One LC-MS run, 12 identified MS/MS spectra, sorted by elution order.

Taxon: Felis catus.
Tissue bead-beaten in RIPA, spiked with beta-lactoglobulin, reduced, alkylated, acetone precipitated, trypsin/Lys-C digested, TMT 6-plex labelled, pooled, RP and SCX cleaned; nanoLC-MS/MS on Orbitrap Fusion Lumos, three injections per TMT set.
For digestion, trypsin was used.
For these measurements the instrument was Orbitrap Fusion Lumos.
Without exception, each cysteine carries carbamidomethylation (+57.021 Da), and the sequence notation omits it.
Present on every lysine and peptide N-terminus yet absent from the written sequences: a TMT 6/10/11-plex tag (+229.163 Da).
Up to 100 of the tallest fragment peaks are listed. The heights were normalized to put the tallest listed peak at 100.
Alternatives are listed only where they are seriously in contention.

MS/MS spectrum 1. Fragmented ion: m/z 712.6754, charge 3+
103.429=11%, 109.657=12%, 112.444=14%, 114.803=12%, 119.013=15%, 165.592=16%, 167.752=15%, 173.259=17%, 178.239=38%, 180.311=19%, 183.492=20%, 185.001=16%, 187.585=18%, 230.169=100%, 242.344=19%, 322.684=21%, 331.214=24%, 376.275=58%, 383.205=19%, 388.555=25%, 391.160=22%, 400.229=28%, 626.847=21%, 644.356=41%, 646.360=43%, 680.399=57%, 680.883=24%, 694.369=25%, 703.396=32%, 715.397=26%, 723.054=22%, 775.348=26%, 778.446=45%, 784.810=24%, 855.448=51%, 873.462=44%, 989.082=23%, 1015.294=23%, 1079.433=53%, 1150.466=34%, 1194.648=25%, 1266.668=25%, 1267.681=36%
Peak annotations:
400.229	y3
775.348	y7
1079.433	y10
1150.466	y11
331.214	b1
644.356	b6
715.397	b7
873.462	b9
383.205	y3-NH3
855.448	b9-H2O
230.169	cleaved tag
Rank 1: TGAGAGAASLAGSCGCGTPQR, 0.90
Molecular formula: C81[13C]4H143N28[15N]O31S2
Matched intensity: 36%
Protein: Sulfatase-modifying factor enzyme-like domain-containing protein (SUMF1, A0ABI7W518)
Location: 39-59

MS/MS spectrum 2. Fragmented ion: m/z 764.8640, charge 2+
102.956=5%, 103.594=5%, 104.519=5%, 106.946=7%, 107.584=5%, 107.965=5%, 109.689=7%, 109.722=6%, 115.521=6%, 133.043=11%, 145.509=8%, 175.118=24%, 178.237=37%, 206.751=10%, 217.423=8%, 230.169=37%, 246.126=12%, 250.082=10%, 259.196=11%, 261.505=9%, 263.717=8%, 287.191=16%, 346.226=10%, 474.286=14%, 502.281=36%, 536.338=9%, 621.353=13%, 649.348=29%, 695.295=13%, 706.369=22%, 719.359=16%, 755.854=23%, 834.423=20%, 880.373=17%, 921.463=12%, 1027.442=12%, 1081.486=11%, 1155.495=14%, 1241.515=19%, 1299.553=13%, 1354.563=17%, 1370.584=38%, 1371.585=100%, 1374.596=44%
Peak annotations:
175.118	y1
695.295	y5
880.373	y7
1027.442	y8
1155.495	y9
287.191	b1
502.281	b3
649.348	b4
706.369	b5
834.423	b6
921.463	b7
1081.486	b8
1241.515	b9
259.196	a1
346.226	a2
474.286	a3
621.353	a4
755.854	precursor-H2O²⁺
133.043	imm C(cam)
230.169	cleaved tag
Rank 1: GSQFGQSCCLR, 0.99
Molecular formula: C59[13C]4H102N19[15N]O20S2
Matched intensity: 49%
Protein: Glutamate--tRNA ligase (EPRS1, A0ABI7W2Q3)
Location: 329-339

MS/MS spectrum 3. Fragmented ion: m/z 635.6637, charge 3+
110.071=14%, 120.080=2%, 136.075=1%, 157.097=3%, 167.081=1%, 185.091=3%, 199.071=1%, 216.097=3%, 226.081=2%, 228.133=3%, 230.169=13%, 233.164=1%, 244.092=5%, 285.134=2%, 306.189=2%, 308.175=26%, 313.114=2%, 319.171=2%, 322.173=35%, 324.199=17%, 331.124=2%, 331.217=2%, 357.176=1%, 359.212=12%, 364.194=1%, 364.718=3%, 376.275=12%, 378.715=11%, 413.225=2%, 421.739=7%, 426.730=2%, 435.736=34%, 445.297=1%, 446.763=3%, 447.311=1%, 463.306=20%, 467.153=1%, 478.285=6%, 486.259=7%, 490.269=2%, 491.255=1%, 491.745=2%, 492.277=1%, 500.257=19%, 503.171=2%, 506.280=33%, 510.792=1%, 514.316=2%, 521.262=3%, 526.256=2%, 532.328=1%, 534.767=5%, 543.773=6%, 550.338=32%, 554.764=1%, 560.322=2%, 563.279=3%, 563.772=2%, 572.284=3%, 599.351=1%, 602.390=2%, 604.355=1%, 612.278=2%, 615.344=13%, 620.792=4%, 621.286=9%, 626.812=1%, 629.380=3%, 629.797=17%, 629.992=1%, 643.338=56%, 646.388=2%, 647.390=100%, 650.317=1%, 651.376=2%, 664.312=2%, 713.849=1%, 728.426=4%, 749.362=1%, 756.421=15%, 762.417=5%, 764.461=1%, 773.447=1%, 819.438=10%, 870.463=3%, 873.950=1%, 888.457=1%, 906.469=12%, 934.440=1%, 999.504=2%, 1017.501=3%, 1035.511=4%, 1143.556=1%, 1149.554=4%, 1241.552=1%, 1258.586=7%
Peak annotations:
376.275	y1
463.306	y2
550.338	y3
647.390	y4
324.199	y4²⁺
762.417	y5
819.438	y6
906.469	y7
1035.511	y8
1149.554	y9
359.212	b1
506.280	b2
643.338	b3
322.173	b3²⁺
756.421	b4
378.715	b4²⁺
870.463	b5
435.736	b5²⁺
999.504	b6
500.257	b6²⁺
543.773	b7²⁺
1143.556	b8
572.284	b8²⁺
1258.586	b9
629.797	b9²⁺
445.297	y2-H2O
532.328	y3-H2O
629.380	y4-H2O
888.457	y7-H2O
1017.501	y8-H2O
426.730	b5-H2O²⁺
491.255	b6-H2O²⁺
491.745	b6-NH3²⁺
534.767	b7-H2O²⁺
563.279	b8-H2O²⁺
563.772	b8-NH3²⁺
1241.552	b9-NH3
620.792	b9-H2O²⁺
621.286	b9-NH3²⁺
331.217	a1
478.285	a2
615.344	a3
728.426	a4
629.992	precursor-NH3³⁺
157.097	int(PS-CO)
167.081	int(PS-H2O)
185.091	int(PS)
216.097	int(NE-CO)
226.081	int(NE-H2O)
228.133	int(LN)
244.092	int(NE)
285.134	int(FH)
313.114	int(NES-H2O)
331.124	int(NES)
357.176	int(LNE)
110.071	imm H
120.080	imm F
230.169	cleaved tag
Rank 1: EFHLNESGDPSSK, 0.99
Molecular formula: C77[13C]8H131N19[15N]2O28
Matched intensity: 86%
Protein: SET nuclear proto-oncogene (SET, A0ABI8AGM5)
Location: 188-200

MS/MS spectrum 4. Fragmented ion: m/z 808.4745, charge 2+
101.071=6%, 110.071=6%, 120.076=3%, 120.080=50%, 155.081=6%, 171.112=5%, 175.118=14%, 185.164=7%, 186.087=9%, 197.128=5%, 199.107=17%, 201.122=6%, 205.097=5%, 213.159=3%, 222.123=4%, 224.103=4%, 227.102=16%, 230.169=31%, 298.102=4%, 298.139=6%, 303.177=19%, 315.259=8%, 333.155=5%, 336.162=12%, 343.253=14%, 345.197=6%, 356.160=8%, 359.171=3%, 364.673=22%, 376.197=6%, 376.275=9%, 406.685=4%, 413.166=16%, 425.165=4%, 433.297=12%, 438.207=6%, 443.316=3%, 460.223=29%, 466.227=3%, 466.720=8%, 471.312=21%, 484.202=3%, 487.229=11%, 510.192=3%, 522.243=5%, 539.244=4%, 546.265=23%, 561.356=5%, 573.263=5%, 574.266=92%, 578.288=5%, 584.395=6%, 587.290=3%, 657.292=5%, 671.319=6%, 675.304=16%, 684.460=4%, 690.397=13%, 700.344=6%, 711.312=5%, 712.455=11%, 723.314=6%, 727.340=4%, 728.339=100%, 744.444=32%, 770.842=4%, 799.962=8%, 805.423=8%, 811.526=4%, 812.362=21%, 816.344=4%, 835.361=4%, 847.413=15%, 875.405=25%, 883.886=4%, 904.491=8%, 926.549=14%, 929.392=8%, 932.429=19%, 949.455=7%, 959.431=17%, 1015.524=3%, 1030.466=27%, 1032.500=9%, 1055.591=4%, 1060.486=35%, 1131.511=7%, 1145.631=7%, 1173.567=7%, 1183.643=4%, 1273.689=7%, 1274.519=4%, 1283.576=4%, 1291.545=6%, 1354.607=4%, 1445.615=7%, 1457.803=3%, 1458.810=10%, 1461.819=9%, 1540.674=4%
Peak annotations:
376.275	y1
433.297	y2
561.356	y3
690.397	y4
805.423	y5
904.491	y6
1145.631	y8
1273.689	y9
343.253	b1
471.312	b2
584.395	b3
712.455	b4
811.526	b5
926.549	b6
1055.591	b7
1183.643	b8
1015.524	y7-NH3
315.259	a1
443.316	a2
684.460	a4
799.962	precursor-NH3²⁺
101.071	imm Q
230.169	cleaved tag
Rank 1: LQIQVDEQGK, 0.90
Molecular formula: C65[13C]8H124N16[15N]2O22
Matched intensity: 19%
Protein: NIF system FeS cluster assembly NifU N-terminal domain-containing protein (ISCU, A0ABI8A817)
Location: 75-84

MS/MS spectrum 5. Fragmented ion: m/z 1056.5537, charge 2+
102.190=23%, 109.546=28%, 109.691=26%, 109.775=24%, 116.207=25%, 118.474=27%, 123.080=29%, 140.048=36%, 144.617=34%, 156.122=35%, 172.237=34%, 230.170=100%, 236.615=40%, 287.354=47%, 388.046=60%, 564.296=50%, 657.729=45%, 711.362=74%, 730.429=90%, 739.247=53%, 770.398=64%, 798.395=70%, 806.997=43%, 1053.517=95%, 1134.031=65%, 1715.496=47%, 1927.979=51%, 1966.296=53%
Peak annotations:
730.429	y4
564.296	b3
711.362	b4
798.395	b5
1053.517	b8
770.398	a5
230.170	cleaved tag
Rank 1: GYNFSPASVETPEQK, 0.90
Molecular formula: C89[13C]8H148N20[15N]2O30
Matched intensity: 40%
Protein: Glutathione hydrolase (GGT1, A0ABI7Z0N0)
Location: 294-308

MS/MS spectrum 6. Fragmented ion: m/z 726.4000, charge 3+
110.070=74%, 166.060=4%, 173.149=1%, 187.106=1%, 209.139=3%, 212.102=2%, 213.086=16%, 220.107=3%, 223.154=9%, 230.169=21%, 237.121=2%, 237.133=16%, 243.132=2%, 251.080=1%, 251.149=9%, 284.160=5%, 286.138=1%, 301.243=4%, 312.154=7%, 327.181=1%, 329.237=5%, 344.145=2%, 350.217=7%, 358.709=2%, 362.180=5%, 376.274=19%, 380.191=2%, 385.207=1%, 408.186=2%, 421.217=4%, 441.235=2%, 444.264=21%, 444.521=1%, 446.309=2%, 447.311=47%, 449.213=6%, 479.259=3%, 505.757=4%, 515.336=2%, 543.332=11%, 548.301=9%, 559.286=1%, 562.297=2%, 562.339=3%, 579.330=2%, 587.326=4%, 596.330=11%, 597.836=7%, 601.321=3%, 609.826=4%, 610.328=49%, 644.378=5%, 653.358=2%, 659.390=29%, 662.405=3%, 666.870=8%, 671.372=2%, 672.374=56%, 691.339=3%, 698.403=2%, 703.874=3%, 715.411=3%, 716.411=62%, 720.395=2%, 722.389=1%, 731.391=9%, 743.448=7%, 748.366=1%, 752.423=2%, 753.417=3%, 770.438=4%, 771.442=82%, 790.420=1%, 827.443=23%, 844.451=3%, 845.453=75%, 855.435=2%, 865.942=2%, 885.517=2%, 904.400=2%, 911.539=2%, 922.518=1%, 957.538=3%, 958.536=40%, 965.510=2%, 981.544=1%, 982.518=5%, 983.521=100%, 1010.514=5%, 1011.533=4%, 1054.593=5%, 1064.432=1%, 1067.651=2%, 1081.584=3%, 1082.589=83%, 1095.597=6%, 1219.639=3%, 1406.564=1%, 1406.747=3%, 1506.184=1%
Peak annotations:
376.274	y1
447.311	y2
562.339	y3
659.390	y4
716.411	y5
358.709	y5²⁺
845.453	y6
958.536	y7
1095.597	y8
548.301	y8²⁺
597.836	y9²⁺
1406.747	y11
703.874	y11²⁺
329.237	b1
444.264	b2
543.332	b3
672.374	b4
771.442	b5
983.521	b7
1082.589	b8
1219.639	b9
610.328	b9²⁺
666.870	b10²⁺
731.391	b11²⁺
865.942	b14²⁺
698.403	y5-H2O
827.443	y6-H2O
965.510	b7-H2O
601.321	b9-H2O²⁺
722.389	b11-H2O²⁺
301.243	a1
515.336	a3
644.378	a4
743.448	a5
1054.593	a8
720.395	precursor-H2O³⁺
209.139	int(VH-CO)
213.086	int(PD)
223.154	int(HI-CO)
237.133	int(VH)
243.132	int(IE)
251.149	int(HI)
312.154	int(VPD)
344.145	int(DVE)
350.217	int(VHI)
362.180	int(HIE-H2O)
380.191	int(HIE)
449.213	int(PDVH)
479.259	int(VHIE)
562.297	int(PDVHI)
691.339	int(PDVHIE)
110.070	imm H
230.169	cleaved tag
Rank 1: VDVEVPDVHIEGPDAK, 0.99
Molecular formula: C91[13C]8H159N21[15N]2O31
Matched intensity: 89%
Protein: AHNAK nucleoprotein (AHNAK, A0ABI8ARF9)

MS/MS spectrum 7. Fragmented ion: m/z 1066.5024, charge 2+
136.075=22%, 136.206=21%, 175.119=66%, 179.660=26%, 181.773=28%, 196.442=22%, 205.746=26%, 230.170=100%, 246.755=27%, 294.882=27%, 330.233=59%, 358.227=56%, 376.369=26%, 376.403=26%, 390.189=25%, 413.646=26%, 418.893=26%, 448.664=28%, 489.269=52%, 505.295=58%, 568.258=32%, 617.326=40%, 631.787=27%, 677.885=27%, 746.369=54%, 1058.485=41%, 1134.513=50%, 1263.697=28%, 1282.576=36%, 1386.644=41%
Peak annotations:
175.119	y1
1386.644	y11
358.227	b1
489.269	b2
617.326	b3
746.369	b4
1134.513	b7
330.233	a1
136.075	imm Y
230.170	cleaved tag
Rank 1: QMQEMQEFYAAELER, 0.90
Molecular formula: C89[13C]4H143N22[15N]O30S2
Matched intensity: 48%
Protein: AIG1-type G domain-containing protein (A0ABI8AAE0)
Location: 356-370

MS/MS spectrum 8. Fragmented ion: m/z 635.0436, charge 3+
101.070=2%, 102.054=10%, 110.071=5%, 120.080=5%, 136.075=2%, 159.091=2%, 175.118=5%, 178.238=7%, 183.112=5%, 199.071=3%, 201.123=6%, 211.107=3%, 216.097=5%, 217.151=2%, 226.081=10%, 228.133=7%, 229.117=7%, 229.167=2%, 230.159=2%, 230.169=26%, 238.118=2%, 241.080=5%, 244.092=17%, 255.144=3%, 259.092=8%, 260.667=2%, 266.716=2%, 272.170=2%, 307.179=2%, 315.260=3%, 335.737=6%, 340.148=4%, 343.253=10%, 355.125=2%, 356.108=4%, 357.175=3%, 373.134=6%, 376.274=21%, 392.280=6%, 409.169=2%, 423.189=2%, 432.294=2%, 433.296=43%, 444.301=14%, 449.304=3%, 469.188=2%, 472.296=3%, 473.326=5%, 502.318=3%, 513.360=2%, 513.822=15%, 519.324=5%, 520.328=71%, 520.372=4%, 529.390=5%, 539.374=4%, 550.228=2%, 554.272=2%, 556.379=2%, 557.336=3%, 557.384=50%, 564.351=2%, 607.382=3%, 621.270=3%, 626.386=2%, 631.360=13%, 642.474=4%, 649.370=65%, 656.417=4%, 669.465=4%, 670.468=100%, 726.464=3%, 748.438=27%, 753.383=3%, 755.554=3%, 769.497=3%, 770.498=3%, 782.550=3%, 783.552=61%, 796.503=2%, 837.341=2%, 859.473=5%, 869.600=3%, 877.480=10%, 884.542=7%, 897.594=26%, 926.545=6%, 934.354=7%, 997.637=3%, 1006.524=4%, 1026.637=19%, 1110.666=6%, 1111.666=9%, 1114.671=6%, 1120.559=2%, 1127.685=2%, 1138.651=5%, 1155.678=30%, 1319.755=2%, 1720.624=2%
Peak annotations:
376.274	y1
433.296	y2
217.151	y2²⁺
520.328	y3
260.667	y3²⁺
649.370	y4
748.438	y5
877.480	y6
1006.524	y7
1120.559	y8
343.253	b1
444.301	b2
557.384	b3
670.468	b4
783.552	b5
897.594	b6
1026.637	b7
1155.678	b8
502.318	y3-H2O
631.360	y4-H2O
859.473	y6-H2O
539.374	b3-H2O
1138.651	b8-NH3
315.260	a1
529.390	a3
642.474	a4
755.554	a5
869.600	a6
1127.685	a8
201.123	int(EV-CO)
211.107	int(EV-H2O)
216.097	int(NE-CO)
226.081	int(NE-H2O)
228.133	int(LN)
229.117	int(EV)
241.080	int(EE-H2O)
244.092	int(NE)
259.092	int(EE)
355.125	int(NEE-H2O)
357.175	int(LNE)
373.134	int(NEE)
102.054	imm E
230.169	cleaved tag
Rank 1: LTILLNEEVESGK, 0.99
Molecular formula: C79[13C]8H149N17[15N]2O27
Matched intensity: 77%
Protein: Platelet endothelial cell adhesion molecule (PECAM1, A0ABI7ZV61)
Location: 505-517

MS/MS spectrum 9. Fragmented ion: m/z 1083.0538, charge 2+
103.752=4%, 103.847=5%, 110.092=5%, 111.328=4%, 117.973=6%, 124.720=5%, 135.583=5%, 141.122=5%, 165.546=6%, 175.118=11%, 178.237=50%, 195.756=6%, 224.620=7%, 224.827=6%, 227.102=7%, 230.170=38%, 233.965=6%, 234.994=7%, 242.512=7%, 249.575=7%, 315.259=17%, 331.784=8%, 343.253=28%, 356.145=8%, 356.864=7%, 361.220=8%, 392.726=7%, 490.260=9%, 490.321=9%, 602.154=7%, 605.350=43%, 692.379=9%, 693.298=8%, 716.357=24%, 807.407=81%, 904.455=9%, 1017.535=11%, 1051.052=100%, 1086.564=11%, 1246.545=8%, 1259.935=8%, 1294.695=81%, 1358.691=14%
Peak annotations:
175.118	y1
361.220	y3
490.260	y4
716.357	y6
1358.691	y12
343.253	b1
490.321	b2
605.350	b3
692.379	b4
807.407	b5
904.455	b6
1017.535	b7
1294.695	y12-CH4SO
1086.564	b8-H2O
315.259	a1
1051.052	precursor-CH4SO²⁺
227.102	int(PE)
356.145	int(PEE)
230.170	cleaved tag
Rank 1: LFDSDPISVM[Oxidation]VPEEVSR, 0.99
Molecular formula: C92[13C]4H154N21[15N]O32S
Matched intensity: 73%
Protein: Clusterin (CLU, A0ABI7ZKA1)
Location: 418-434

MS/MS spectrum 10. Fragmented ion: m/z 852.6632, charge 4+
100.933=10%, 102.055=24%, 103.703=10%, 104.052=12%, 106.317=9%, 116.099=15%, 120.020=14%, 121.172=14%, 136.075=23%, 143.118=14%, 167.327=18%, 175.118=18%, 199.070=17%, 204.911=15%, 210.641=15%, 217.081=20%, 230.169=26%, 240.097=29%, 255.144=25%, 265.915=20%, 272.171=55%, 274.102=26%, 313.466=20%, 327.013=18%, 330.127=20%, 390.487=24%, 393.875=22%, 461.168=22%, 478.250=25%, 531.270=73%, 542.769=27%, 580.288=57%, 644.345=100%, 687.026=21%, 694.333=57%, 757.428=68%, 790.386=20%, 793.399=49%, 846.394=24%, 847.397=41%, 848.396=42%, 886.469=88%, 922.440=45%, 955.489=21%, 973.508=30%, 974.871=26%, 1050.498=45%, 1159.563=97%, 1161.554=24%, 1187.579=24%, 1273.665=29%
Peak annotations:
175.118	y1
272.171	y2
531.270	y5
694.333	y6
793.399	y7
922.440	y8
1050.498	y9
644.345	b4
757.428	b5
886.469	b6
973.508	b7
1159.563	b9
255.144	y2-NH3
955.489	b7-H2O
848.396	precursor-NH3⁴⁺
199.070	int(ES-H2O)
217.081	int(ES)
274.102	int(SEG)
330.127	int(AEE)
461.168	int(MAEE)
102.055	imm E
104.052	imm M
136.075	imm Y
230.169	cleaved tag
Rank 1: VAEDLESEGLMAEEVQAAQQQEVYGAMPR, 0.90
Molecular formula: C141[13C]4H232N37[15N]O52S2
Matched intensity: 63%
Protein: Spectrin alpha, non-erythrocytic 1 (SPTAN1, A0ABI8AFI9)
Location: 1153-1181

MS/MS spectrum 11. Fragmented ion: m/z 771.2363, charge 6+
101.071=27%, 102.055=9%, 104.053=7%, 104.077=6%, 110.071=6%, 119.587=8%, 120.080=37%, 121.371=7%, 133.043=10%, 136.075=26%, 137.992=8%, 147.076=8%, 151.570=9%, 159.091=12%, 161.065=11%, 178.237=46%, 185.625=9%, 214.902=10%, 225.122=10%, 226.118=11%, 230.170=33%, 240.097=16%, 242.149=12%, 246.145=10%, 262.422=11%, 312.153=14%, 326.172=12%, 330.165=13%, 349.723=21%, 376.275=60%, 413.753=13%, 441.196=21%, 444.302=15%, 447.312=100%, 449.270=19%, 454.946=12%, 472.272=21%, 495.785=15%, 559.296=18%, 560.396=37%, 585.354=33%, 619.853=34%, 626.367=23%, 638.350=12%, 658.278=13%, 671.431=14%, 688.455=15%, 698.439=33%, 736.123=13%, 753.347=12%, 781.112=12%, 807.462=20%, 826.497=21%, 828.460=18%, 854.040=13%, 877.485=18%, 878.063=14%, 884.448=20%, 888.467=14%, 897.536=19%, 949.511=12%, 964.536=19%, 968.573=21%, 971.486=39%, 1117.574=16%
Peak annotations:
376.275	y1
447.312	y2
560.396	y3
688.455	y4
828.460	y12²⁺
472.272	b2
585.354	b3
698.439	b4
826.497	b5
897.536	b6
968.573	b7
671.431	y4-NH3
101.071	imm Q
102.055	imm E
104.053	imm M
110.071	imm H
120.080	imm F
230.170	cleaved tag
Rank 1: QNLLQAAGNVGQASGELLQQIGESDTDPHFQDVLMQLAK, 0.90
Molecular formula: C194[13C]8H327N53[15N]2O66S
Matched intensity: 42%
Protein: Talin 1 (TLN1, A0ABI7X3T2)
Location: 635-673

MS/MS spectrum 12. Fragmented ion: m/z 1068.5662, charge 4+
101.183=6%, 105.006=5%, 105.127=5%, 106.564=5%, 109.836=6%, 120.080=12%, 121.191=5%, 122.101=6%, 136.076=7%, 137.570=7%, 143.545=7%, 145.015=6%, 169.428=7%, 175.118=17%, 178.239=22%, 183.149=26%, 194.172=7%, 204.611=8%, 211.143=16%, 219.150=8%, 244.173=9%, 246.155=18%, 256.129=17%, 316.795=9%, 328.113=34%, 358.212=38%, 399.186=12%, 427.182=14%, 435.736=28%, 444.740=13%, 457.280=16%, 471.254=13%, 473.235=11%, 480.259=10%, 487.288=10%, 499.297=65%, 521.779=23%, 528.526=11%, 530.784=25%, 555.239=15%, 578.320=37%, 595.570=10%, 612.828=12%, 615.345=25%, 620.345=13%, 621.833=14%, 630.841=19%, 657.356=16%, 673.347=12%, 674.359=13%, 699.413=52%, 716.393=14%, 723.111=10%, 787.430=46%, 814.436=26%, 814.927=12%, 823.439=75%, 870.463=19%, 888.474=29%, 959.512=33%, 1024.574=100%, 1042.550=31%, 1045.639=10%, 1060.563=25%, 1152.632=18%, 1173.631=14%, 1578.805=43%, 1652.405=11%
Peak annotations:
175.118	y1
246.155	y2
499.297	y5
699.413	y7
814.436	y8
1024.574	y10
1152.632	y11
1578.805	y15
487.288	b2
615.345	b3
716.393	b4
787.430	b5
888.474	b6
959.512	b7
1060.563	b8
1173.631	b9
870.463	b6-H2O
1042.550	b8-H2O
183.149	int(PI-CO)
211.143	int(PI)
328.113	int(PDD)
358.212	int(PIF)
427.182	int(DVPD)
457.280	int(PIFV)
555.239	int(PDDVQ)
120.080	imm F
136.076	imm Y
Rank 1: AWQTATATLSASNLIYPIFVTDVPDDVQPIDSLPGVAR, 0.90
Molecular formula: C191[13C]4H305N46[15N]O60
Matched intensity: 58%
Protein: Delta-aminolevulinic acid dehydratase (ALAD, A0ABI7XYL0)
Location: 18-55